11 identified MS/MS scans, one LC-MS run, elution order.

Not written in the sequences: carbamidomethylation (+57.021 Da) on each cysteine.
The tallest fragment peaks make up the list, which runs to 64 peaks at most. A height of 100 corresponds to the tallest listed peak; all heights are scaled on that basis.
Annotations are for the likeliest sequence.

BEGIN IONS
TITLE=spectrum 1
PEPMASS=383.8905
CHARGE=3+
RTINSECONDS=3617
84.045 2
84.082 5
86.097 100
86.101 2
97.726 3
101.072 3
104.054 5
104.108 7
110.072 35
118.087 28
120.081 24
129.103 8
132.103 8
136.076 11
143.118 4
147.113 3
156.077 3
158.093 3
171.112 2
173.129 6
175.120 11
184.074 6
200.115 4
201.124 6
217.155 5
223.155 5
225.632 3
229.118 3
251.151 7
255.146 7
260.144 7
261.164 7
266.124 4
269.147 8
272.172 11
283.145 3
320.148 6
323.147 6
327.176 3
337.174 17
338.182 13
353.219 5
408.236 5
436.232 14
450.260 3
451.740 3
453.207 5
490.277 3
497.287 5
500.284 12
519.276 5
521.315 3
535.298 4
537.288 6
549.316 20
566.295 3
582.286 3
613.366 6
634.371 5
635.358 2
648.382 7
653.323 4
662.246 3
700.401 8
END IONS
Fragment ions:
- 175.12: y1
- 272.17: y2
- 500.28: y4
- 613.37: y5
- 700.40: y6
- 200.12: b1
- 337.17: b2
- 450.26: b3
- 225.63: b3^2+
- 537.29: b4
- 269.15: b4^2+
- 158.09: y1-NH3
- 255.15: y2-NH3
- 320.15: b2-NH3
- 519.28: b4-H2O
- 260.14: b4-H2O^2+
- 173.13: internal IS-CO
- 201.12: internal IS
- 223.16: internal HI-CO
- 229.12: internal LD
- 251.15: internal HI
- 338.18: internal HIS
- 86.10: L/I immonium
- 110.07: H immonium
Peptide call: [Carbamyl]-RHISLDIPR 90%

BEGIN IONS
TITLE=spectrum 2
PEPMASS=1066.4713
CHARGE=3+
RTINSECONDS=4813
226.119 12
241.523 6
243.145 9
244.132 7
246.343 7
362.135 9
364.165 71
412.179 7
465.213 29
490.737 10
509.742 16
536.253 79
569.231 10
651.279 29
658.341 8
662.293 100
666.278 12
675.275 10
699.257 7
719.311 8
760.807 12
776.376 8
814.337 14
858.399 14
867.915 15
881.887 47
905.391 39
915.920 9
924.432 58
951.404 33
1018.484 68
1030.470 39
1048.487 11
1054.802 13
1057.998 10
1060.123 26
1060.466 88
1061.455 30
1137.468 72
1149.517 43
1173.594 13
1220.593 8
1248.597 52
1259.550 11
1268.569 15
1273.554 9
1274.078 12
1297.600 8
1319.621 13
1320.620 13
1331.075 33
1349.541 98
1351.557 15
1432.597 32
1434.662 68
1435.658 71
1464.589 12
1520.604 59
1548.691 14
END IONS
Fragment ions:
- 364.17: y3
- 465.21: y4
- 536.25: y5
- 651.28: y6
- 814.34: y7
- 951.40: y8
- 1137.47: y10
- 569.23: y10^2+
- 1349.54: y12
- 675.28: y12^2+
- 1520.60: y14
- 760.81: y14^2+
- 881.89: y16^2+
- 662.29: b5
- 719.31: b6
- 905.39: b7
- 1018.48: b8
- 509.74: b8^2+
- 1149.52: b9
- 1248.60: b10
- 1319.62: b11
- 1434.66: b12
- 1548.69: b13
- 924.43: b16^2+
- 1030.47: b18^2+
- 1273.55: b22^2+
- 1331.08: b23^2+
- 666.28: y12-H2O^2+
- 1259.55: y23-NH3^2+
- 858.40: b15-H2O^2+
- 915.92: b16-NH3^2+
- 1220.59: a10
- 1060.12: parent-H2O^3+
- 1060.47: parent-NH3^3+
- 243.15: internal NK
- 1320.62: b11 13C
- 1435.66: b12 13C
Peptide call: RFENDGWLMVADNKGNPDGEHYDATCGK via the M+1 peak 99%

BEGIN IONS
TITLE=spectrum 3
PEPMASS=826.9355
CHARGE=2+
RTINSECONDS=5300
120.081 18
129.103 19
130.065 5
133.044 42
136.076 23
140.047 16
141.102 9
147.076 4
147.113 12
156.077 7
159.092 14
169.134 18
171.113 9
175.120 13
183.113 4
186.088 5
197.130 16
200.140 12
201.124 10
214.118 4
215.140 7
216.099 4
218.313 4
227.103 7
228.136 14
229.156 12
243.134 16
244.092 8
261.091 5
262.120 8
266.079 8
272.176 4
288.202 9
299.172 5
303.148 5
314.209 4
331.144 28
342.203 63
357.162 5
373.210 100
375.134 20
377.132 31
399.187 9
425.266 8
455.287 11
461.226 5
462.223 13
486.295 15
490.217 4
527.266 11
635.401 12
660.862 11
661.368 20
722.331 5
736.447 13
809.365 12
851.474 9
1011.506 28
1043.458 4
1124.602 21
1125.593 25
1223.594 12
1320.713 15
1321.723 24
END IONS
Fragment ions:
- 175.12: y1
- 288.20: y2
- 425.27: y3
- 635.40: y5
- 736.45: y6
- 851.47: y7
- 1011.51: y8
- 1124.60: y9
- 1320.71: y11
- 660.86: y11^2+
- 171.11: b2
- 331.14: b3
- 527.27: b5
- 303.15: a3
- 357.16: internal CPV
- 133.04: C(cam) immonium
- 661.37: y11^2+ 13C
- 1321.72: y11 13C
Peptide call: LGCPVLCDTPLHIR via the M+2 peak 99%

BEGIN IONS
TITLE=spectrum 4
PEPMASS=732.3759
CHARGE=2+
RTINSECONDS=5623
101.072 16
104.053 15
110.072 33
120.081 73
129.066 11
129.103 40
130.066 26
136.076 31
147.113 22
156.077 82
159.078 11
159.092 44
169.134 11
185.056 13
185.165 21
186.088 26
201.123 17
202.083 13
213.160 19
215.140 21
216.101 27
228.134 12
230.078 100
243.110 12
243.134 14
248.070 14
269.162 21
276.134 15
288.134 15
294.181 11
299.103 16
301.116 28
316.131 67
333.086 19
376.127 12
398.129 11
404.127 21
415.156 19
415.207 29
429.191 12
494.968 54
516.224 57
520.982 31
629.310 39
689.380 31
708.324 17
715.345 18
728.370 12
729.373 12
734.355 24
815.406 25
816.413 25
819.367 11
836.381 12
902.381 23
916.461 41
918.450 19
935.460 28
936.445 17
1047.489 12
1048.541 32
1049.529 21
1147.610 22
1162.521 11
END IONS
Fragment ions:
- 147.11: y1
- 294.18: y2
- 708.32: y6
- 836.38: y7
- 935.46: y8
- 1048.54: y9
- 1147.61: y10
- 316.13: b2
- 129.10: y1-H2O
- 819.37: y7-NH3
- 918.45: y8-NH3
- 288.13: a2
- 301.12: internal AND
- 415.16: internal NAND
- 101.07: Q immonium
- 120.08: F immonium
- 159.09: W immonium
Peptide call: WEVIVQNANDFK via the M+1 peak 99%

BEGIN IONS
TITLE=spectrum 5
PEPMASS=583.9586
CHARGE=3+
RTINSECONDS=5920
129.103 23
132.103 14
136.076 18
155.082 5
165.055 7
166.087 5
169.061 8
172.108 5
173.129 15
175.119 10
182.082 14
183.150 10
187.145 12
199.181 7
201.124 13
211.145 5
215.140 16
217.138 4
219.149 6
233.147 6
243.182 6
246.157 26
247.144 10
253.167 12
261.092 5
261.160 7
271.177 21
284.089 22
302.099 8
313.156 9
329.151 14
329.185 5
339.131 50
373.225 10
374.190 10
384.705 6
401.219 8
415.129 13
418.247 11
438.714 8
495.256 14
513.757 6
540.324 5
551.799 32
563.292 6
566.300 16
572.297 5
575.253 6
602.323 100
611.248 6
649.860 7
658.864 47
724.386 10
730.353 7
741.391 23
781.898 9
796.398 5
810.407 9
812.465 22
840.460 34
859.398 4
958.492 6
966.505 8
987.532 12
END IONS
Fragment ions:
- 175.12: y1
- 246.16: y2
- 374.19: y6^2+
- 438.71: y7^2+
- 495.26: y8^2+
- 551.80: y9^2+
- 602.32: y10^2+
- 658.86: y11^2+
- 724.39: y12^2+
- 781.90: y13^2+
- 810.41: y14^2+
- 302.10: b3
- 730.35: y6-NH3
- 859.40: y7-NH3
- 649.86: y11-H2O^2+
- 169.06: b2-H2O
- 284.09: b3-H2O
- 415.13: b4-H2O
Peptide call: EGDMLTLLESEREAR via the M+1 peak 99%

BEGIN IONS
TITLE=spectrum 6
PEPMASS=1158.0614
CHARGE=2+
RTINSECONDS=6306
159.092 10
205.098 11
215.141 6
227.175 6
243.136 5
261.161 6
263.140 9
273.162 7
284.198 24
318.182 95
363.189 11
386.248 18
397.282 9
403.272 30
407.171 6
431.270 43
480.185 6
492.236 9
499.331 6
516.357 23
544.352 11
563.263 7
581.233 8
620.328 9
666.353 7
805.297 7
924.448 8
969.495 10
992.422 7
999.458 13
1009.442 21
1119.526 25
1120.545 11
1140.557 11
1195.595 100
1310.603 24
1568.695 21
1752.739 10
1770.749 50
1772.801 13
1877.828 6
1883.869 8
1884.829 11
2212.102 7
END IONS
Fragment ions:
- 363.19: y3
- 492.24: y4
- 620.33: y5
- 969.50: y8
- 1195.60: y10
- 1310.60: y11
- 1568.70: y13
- 1770.75: y15
- 1883.87: y16
- 205.10: b2
- 318.18: b3
- 431.27: b4
- 544.35: b5
- 1119.53: b10
- 1752.74: y15-H2O
- 403.27: a4
- 516.36: a5
- 227.18: internal LL
- 284.20: internal GLL
- 397.28: internal GLLL
Peptide call: FGLLLSDEEDPETTFKESEK via the M+1 peak 99%

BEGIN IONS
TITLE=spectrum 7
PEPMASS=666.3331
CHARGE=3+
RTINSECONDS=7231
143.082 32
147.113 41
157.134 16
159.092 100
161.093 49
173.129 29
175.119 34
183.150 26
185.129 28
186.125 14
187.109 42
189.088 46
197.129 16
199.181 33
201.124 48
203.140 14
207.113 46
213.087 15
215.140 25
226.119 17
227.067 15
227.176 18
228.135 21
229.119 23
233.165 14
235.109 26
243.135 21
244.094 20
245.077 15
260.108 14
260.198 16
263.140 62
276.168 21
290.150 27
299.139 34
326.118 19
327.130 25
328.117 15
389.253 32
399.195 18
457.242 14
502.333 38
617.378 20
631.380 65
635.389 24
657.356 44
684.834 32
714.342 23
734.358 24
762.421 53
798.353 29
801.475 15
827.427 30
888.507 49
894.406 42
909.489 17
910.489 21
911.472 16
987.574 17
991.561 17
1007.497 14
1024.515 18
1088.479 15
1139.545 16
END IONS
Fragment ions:
- 175.12: y1
- 276.17: y2
- 389.25: y3
- 502.33: y4
- 631.38: y5
- 762.42: y6
- 909.49: y7
- 1024.52: y8
- 1139.55: y9
- 189.09: b2
- 186.13: y3-H2O^2+
- 1007.50: y8-NH3
- 161.09: a2
Peptide call: STGDGKVNVDDFMEILTR 99%

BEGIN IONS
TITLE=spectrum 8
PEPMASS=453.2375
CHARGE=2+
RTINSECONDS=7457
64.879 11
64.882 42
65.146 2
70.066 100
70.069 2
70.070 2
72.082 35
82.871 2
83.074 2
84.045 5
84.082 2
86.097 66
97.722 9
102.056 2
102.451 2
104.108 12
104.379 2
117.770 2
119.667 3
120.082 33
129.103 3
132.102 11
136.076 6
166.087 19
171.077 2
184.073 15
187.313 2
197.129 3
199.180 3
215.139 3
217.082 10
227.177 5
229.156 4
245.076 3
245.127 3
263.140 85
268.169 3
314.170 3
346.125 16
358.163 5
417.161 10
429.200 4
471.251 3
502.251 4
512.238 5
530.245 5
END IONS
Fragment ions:
- 166.09: y1
- 263.14: y2
- 217.08: b2
- 346.13: b3
- 530.25: b5
- 245.13: y2-H2O
- 512.24: b5-H2O
- 502.25: a5
- 245.08: internal DE
- 314.17: internal EIA
- 358.16: internal DEI
- 429.20: internal DEIA
- 70.07: P immonium
- 84.05: E-H2O immonium
- 86.10: L/I immonium
- 102.06: E immonium
- 120.08: F immonium
Peptide call: TDEIAIPF 95%

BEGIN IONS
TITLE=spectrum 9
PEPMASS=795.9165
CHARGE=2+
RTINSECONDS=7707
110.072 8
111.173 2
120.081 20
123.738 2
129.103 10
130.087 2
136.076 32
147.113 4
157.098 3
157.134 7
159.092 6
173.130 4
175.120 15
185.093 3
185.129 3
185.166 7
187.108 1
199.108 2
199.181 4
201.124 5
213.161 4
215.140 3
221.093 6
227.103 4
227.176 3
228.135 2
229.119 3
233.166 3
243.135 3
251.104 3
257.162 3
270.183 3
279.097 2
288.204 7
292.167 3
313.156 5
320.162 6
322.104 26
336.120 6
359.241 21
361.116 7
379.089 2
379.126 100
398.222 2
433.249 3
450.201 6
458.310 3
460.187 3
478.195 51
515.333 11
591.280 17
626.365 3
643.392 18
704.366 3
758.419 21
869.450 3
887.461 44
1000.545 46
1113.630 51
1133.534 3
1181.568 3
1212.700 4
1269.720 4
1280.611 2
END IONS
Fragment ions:
- 175.12: y1
- 288.20: y2
- 359.24: y3
- 458.31: y4
- 515.33: y5
- 643.39: y6
- 758.42: y7
- 887.46: y8
- 1000.55: y9
- 1113.63: y10
- 1212.70: y11
- 1269.72: y12
- 322.10: b2
- 379.13: b3
- 478.20: b4
- 591.28: b5
- 704.37: b6
- 626.37: y6-NH3
- 869.45: y8-H2O
- 361.12: b3-H2O
- 460.19: b4-H2O
- 450.20: a4
- 129.10: internal GV-CO
- 157.10: internal GV
- 157.13: internal AL-CO
- 185.13: internal AL
- 185.17: internal VL-CO
- 199.18: internal LL-CO
- 213.16: internal VL
- 215.14: internal LE-CO
- 221.09: internal YG
- 227.18: internal LL
- 228.14: internal GVA
- 243.14: internal LE
- 270.18: internal GVL
- 320.16: internal YGV
- 433.25: internal YGVL
- 136.08: Y immonium
Peptide call: [Carbamyl]-DYGVLLEDQGVALR 85%

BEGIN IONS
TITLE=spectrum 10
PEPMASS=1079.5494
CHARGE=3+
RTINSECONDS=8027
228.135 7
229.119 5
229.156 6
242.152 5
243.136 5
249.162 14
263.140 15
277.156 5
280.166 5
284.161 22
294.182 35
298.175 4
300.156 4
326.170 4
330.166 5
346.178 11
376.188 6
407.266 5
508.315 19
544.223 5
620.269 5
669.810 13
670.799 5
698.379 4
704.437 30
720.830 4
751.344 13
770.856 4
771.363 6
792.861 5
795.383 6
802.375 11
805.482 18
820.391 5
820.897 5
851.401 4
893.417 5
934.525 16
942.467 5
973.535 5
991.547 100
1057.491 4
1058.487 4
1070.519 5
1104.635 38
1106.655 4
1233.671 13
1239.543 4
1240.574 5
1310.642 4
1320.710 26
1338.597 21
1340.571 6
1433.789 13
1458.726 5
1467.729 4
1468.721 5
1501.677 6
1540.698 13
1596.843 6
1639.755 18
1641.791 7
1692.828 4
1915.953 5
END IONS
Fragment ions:
- 294.18: y2
- 407.27: y3
- 508.32: y4
- 704.44: y6
- 805.48: y7
- 934.53: y8
- 991.55: y9
- 1104.64: y10
- 1233.67: y11
- 1320.71: y12
- 1433.79: y13
- 1596.84: y14
- 1467.73: y26^2+
- 1540.70: b14
- 770.86: b14^2+
- 1639.76: b15
- 820.39: b15^2+
- 277.16: y2-NH3
- 973.54: y9-H2O
- 1458.73: y26-H2O^2+
- 284.16: b3-H2O
- 1057.49: b19-H2O^2+
- 229.12: internal DL
- 243.14: internal EI
- 263.14: internal VY
- 280.17: internal TPV-H2O
- 298.18: internal TPV
- 300.16: internal TTP
- 330.17: internal LSE
- 544.22: internal PTTED
- 771.36: b14^2+ 13C
- 820.90: b15^2+ 13C
Peptide call: VTTPTTEDLGHCDLVYLSEIGETPVTIFK via the M+1 peak 99%

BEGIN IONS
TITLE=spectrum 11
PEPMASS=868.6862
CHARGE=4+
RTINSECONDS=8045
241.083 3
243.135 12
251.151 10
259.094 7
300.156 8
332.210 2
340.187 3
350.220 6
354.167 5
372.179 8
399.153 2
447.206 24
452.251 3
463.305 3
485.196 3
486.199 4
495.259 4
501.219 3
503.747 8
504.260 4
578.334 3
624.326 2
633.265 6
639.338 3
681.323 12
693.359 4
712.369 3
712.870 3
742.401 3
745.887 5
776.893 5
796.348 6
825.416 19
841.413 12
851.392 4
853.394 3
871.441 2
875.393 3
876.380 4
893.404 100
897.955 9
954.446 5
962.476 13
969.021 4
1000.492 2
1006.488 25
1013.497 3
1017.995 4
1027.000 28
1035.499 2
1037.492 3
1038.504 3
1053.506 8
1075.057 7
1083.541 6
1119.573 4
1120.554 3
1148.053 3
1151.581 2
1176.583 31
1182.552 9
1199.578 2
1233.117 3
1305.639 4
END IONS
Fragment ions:
- 495.26: y4
- 681.32: y6
- 796.35: y7
- 893.40: y8
- 447.21: y8^2+
- 1006.49: y9
- 503.75: y9^2+
- 1119.57: y10
- 1305.64: y12
- 251.15: b2
- 350.22: b3
- 463.31: b4
- 578.33: b5
- 693.36: b6
- 853.39: b7
- 954.45: b8
- 1053.51: b9
- 1182.55: b10
- 712.37: b12^2+
- 776.89: b13^2+
- 841.41: b14^2+
- 897.96: b15^2+
- 962.48: b16^2+
- 1027.00: b17^2+
- 1083.54: b18^2+
- 1148.05: b19^2+
- 1233.12: b21^2+
- 875.39: y8-H2O
- 876.38: y8-NH3
- 332.21: b3-H2O
- 1035.50: b9-H2O
- 1018.00: b17-H2O^2+
- 241.08: internal EE-H2O
- 243.14: internal IE
- 259.09: internal EE
- 300.16: internal LEG
- 354.17: internal IEE-H2O
- 372.18: internal IEE
- 399.15: internal PDGE
- 501.22: internal EELE
- 712.87: b12^2+ 13C
Peptide call: HIVLDDCTVEKIEELEELEGILPDGENSFK via the M+1 peak 99%

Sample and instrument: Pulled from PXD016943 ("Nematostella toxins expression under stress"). Derived from Nematostella vectensis. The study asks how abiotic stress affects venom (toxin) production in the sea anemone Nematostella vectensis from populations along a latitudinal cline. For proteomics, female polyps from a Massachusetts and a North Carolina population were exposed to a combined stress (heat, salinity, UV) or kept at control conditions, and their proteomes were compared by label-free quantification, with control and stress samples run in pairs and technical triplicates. Conditions of this sample: material: whole polyps (3 females pooled); strain: North Carolina population; treatment: control (20 °C, normal conditions). Digested with trypsin. The instrument was Q Exactive, and the fragmentation method was HCD.